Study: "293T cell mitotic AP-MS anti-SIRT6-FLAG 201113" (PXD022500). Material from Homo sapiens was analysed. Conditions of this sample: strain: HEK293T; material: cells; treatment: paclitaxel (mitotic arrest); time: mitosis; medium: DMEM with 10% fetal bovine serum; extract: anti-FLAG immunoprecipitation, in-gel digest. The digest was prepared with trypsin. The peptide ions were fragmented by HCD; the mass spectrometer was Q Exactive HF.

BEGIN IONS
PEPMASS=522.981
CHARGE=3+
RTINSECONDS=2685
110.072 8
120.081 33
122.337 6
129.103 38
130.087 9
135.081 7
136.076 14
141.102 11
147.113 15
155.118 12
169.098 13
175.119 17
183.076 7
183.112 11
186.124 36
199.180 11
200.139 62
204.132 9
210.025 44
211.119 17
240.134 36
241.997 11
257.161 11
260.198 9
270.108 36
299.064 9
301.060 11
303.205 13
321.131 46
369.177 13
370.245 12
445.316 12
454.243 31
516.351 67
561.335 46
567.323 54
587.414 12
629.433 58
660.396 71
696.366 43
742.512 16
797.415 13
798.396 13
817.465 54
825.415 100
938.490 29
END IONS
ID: ARPELEELLAK[Carbamidomethyl]LK (confidence 0.90)
PTMs: carbamidomethylation on K11 | Formula: C70H123N19O21 | Intensity explained: 43% | Bond coverage: 9 of 12 | Source protein: Large ribosomal subunit protein mL48 (MRPL48, Q96GC5) | Protein's organism: Homo sapiens | Precursor neutral mass: 1565.921 Da
Peak identities:
147.113 y1
260.198 y2
445.316 y3
516.351 y4
629.433 y5
742.512 y6
454.243 b4
567.323 b5
696.366 b6
825.415 b7
938.490 b8
129.103 y1-H2O
130.087 y1-NH3
211.119 b2-NH3
797.415 a7
370.245 internal LAK[Carbamidomethyl]